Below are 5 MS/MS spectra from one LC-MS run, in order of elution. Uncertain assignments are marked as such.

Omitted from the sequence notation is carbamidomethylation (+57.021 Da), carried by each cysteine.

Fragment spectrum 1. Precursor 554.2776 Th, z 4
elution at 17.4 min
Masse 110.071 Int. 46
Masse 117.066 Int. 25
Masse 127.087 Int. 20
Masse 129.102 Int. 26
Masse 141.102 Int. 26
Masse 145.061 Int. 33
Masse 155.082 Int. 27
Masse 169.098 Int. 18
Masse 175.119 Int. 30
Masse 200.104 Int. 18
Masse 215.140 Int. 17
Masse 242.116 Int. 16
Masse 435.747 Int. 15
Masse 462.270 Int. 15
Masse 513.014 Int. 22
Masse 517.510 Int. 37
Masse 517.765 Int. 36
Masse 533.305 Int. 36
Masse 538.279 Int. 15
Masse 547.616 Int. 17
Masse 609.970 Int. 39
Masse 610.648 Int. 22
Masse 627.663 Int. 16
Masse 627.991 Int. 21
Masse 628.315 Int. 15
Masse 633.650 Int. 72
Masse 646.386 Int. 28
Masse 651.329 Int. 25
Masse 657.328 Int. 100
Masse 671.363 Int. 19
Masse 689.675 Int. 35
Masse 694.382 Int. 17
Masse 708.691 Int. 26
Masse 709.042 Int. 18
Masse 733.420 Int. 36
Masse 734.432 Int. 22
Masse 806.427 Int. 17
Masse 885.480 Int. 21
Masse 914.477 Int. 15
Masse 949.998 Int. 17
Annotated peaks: [(175.119, "y1 +R"), (462.270, "y4 +SSL"), (533.305, "y5 +A"), (646.386, "y6 +L"), (733.420, "y7 +S"), (435.747, "y8²⁺ +H"), (694.382, "y12²⁺"), (806.427, "y14²⁺ +HS"), (609.970, "y16³⁺ +SE"), (633.650, "y17³⁺ +A"), (657.328, "y18³⁺ +A"), (689.675, "y19³⁺ +P"), (517.510, "y19⁴⁺"), (708.691, "y20³⁺ +G"), (145.061, "b2 +SG"), (242.116, "b3 +P"), (117.066, "a2"), (127.087, "int(GP-CO)"), (141.102, "int(PA-CO)"), (155.082, "int(GP)"), (169.098, "int(PA)"), (110.071, "imm H"), (517.765, "y19⁴⁺ iso1")]
Possible identities: {"SGPAASEHSHRSHHSLASSLR picked at isotope +3": "secure"}

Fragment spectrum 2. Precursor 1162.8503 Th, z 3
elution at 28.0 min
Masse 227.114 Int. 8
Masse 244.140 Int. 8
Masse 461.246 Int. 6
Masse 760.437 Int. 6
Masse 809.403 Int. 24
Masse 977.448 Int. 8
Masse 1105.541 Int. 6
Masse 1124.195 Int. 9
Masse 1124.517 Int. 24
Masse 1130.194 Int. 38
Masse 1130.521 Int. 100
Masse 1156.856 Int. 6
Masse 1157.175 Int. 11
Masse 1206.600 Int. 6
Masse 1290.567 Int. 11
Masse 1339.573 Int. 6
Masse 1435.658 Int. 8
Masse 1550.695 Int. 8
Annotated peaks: [(461.246, "y4"), (760.437, "y7 +SLV"), (1105.541, "y10 +ETD"), (1206.600, "y11 +T"), (1435.658, "y13 +ND"), (1550.695, "y14 +D"), (1339.573, "y25²⁺"), (244.140, "b2 +SR"), (809.403, "b7"), (1290.567, "y25-H3PO4²⁺"), (227.114, "b2-NH3"), (977.448, "b19-H3PO4²⁺"), (1130.194, "p-H3PO4³⁺"), (1156.856, "p-H2O³⁺"), (1157.175, "p-NH3³⁺"), (1130.521, "p-H3PO4³⁺ iso1")]
Possible identities: {"SRPPSFHPHAGGGS[Phospho]QENLDNDTETDSLVSAQR": "probable"}

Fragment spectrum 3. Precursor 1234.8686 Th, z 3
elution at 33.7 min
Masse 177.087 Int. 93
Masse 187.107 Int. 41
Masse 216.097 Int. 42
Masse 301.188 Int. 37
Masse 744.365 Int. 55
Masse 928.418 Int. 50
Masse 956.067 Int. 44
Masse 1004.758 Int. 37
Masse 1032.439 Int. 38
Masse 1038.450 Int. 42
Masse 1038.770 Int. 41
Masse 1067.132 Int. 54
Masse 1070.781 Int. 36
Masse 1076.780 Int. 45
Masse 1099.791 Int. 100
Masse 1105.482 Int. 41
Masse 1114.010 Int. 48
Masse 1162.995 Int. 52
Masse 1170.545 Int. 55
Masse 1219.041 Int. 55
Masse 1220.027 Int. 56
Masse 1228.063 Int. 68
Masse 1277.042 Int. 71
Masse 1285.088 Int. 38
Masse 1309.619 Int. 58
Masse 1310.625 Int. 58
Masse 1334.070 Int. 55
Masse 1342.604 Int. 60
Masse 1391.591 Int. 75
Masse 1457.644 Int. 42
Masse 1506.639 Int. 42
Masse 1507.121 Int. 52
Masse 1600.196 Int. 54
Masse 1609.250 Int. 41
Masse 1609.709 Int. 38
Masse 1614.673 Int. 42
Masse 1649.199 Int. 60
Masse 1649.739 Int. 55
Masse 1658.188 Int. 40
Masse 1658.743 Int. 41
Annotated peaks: [(177.087, "y2 +SA"), (216.097, "b3 +TGG"), (744.365, "b8"), (1309.619, "b13"), (1105.482, "b22²⁺"), (1219.041, "b24²⁺ +NL"), (1334.070, "y26-H3PO4²⁺"), (1032.439, "b21-NH3²⁺"), (1649.199, "b32-NH3²⁺"), (1310.625, "b13 iso1")]
Possible identities: {"TGGIGDSRPPSFHPHAGGGS[Phospho]QENLDNDTETDSLVSA": "uncertain", "TGGIGDSRPPSFHPHAGGGSQENLDNDTETDS[Phospho]LVSA": "outside chance"}
These differ only in where the modification sits.

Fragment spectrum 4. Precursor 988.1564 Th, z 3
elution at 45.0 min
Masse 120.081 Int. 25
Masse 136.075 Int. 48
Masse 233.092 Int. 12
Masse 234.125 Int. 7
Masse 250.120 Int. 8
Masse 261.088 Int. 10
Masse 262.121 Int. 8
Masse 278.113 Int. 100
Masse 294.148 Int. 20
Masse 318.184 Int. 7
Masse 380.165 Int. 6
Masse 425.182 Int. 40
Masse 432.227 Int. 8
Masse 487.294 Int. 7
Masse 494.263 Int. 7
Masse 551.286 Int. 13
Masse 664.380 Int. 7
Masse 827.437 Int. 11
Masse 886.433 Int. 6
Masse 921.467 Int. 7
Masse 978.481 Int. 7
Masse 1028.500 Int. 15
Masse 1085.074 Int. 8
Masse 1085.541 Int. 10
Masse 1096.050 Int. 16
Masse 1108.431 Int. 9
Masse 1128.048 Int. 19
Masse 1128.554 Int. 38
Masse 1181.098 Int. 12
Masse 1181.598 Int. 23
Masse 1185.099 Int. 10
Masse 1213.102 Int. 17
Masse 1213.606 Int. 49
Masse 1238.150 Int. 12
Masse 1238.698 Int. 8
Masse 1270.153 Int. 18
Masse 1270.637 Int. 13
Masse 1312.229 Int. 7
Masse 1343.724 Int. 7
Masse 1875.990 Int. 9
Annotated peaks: [(294.148, "y2 +M[Oxidation]K"), (494.263, "y4 +SI"), (551.286, "y5 +G"), (664.380, "y6 +I"), (827.437, "y7 +Y"), (1128.554, "y21²⁺"), (1185.099, "y22²⁺ +I"), (1213.606, "y23²⁺ +G"), (1270.153, "y24²⁺ +L"), (978.481, "b8"), (487.294, "y5-CH4SO"), (1181.598, "y23-CH4SO²⁺"), (1238.150, "y24-CH4SO²⁺"), (318.184, "int(FLG)"), (120.081, "imm F"), (136.075, "imm Y")]
Possible identities: {"HHFLGICIVGQSNDRGDGGIYIGSIM[Oxidation]K picked at isotope +2": "probable"}

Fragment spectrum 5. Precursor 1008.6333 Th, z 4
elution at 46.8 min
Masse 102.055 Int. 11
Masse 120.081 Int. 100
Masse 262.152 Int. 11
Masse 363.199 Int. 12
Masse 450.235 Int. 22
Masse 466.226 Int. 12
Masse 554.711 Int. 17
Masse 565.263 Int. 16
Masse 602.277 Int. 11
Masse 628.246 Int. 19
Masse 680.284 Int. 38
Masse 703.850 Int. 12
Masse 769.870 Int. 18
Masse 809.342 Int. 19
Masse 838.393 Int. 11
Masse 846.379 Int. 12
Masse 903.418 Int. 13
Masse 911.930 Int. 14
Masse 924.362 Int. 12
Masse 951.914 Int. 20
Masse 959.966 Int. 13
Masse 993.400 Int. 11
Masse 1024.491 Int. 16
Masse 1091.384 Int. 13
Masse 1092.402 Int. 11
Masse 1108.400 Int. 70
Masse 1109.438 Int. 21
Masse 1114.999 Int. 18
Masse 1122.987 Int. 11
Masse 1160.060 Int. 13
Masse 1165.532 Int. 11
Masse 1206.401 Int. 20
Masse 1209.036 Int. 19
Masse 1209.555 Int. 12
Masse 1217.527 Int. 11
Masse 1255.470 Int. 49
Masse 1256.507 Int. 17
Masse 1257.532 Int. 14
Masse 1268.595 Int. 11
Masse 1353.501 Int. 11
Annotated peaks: [(262.152, "y2 +SR"), (363.199, "y3 +T"), (450.235, "y4 +S"), (565.263, "y5 +D"), (680.284, "y6 +D"), (809.342, "y7 +E"), (924.362, "y8 +D"), (1206.401, "y10 +DS[Phospho]"), (466.226, "b8²⁺"), (703.850, "b13²⁺"), (993.400, "y9-H3PO4"), (1108.400, "y10-H3PO4"), (554.711, "y10-H3PO4²⁺"), (1255.470, "y11-H3PO4"), (628.246, "y11-H3PO4²⁺"), (951.914, "b17-H3PO4²⁺"), (1217.527, "b22-H3PO4²⁺"), (1257.532, "b22-H2O²⁺"), (102.055, "imm E"), (120.081, "imm F")]
Possible identities: {"RREPGGYDSSSTLMS[Phospho]S[Phospho]ELETTSFFDS[Phospho]DEDDSTSR": "outside chance", "RREPGGYDSSSTLMSS[Phospho]ELET[Phospho]TSFFDS[Phospho]DEDDSTSR": "outside chance", "RREPGGYDSSSTLMSS[Phospho]ELETTS[Phospho]FFDS[Phospho]DEDDSTSR": "outside chance", "RREPGGYDSSSTLMS[Phospho]SELET[Phospho]TSFFDS[Phospho]DEDDSTSR": "outside chance"}
These differ only in where the modification sits.

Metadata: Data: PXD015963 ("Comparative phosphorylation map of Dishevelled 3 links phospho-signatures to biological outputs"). Sample: Homo sapiens. The study maps phosphorylation of human DVL3 induced by eight kinases (CK1ε, NEK2, PLK1, CK2α, RIPK4, PKCδ, TTBK2, Aurora A) to link phospho-signatures to function. FLAG-DVL3 was overexpressed in HEK293T cells alone (two controls per experiment) or with one kinase in three independent experiments. Immunoprecipitated DVL3 was analysed both unenriched (site occupancy) and after TiO2 phosphopeptide enrichment. The sample: strain: HEK293T; material: cells, anti-FLAG immunoprecipitate (DVL3 gel band); genotype: FLAG-DVL3 overexpression; treatment: CK2α co-expression; extract: TiO2 phosphopeptide enrichment. The proteins were cleaved with trypsin. Acquisition details: instrument LTQ Orbitrap Elite, fragmentation HCD.